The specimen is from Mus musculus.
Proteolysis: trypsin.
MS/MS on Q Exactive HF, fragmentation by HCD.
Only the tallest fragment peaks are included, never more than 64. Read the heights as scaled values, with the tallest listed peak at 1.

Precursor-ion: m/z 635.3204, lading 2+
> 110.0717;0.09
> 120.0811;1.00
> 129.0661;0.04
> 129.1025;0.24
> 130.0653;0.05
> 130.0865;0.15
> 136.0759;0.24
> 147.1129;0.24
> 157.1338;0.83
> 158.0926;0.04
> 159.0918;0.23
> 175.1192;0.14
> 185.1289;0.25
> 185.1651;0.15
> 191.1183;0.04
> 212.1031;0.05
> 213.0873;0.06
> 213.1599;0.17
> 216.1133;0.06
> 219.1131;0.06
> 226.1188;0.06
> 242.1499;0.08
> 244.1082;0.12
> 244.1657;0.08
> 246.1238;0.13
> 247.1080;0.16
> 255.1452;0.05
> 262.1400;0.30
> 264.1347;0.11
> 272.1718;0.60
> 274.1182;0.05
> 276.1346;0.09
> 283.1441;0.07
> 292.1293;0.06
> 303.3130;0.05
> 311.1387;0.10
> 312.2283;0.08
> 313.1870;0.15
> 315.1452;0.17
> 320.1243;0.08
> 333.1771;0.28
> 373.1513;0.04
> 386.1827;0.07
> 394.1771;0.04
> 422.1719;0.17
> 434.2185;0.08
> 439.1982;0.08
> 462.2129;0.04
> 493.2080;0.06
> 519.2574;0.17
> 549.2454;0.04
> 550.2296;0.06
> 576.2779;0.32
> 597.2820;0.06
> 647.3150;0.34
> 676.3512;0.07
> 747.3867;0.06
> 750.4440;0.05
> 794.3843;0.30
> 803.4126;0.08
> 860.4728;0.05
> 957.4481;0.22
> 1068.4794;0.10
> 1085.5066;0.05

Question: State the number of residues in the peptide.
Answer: 11 residues long.

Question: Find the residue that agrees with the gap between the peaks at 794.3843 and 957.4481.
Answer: The residue matching the gap of 163.0638 is tyrosine (Y), residue mass 163.0633.

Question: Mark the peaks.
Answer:
m/z 120.0811: imm(F)
m/z 129.0661: int. AG
m/z 129.1025: y1-H2O+
m/z 130.0865: y1-NH3+
m/z 136.0759: imm(Y)
m/z 147.1129: y1+
m/z 157.1338: a2+
m/z 159.0918: imm(W)
m/z 185.1289: b2+
m/z 191.1183: int. FA-CO
m/z 216.1133: int. GW-CO
m/z 219.1131: int. FA
m/z 242.1499: int. LQ
m/z 244.1082: int. GW
m/z 262.1400: y2+
m/z 264.1347: int. QY-CO
m/z 276.1346: int. FAG
m/z 283.1441: int. YF-CO
m/z 292.1293: int. QY
m/z 311.1387: int. YF
m/z 313.1870: b3+
m/z 315.1452: int. AGW
m/z 333.1771: y3+
m/z 373.1513: int. WAD
m/z 386.1827: int. AGWA
m/z 439.1982: int. QYF
m/z 462.2129: int. FAGW
m/z 519.2574: y4+
m/z 576.2779: y5+
m/z 647.3150: y6+
m/z 676.3512: b6-H2O+
m/z 794.3843: y7+
m/z 957.4481: y8+
m/z 1068.4794: y9-NH3+
m/z 1085.5066: y9+

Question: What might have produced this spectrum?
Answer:
1) ALQYFAGWADK (secure)

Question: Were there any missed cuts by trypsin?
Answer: The peptide contains none.

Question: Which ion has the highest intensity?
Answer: That's imm(F) at m/z 120.0811, in other words the immonium ion of phenylalanine.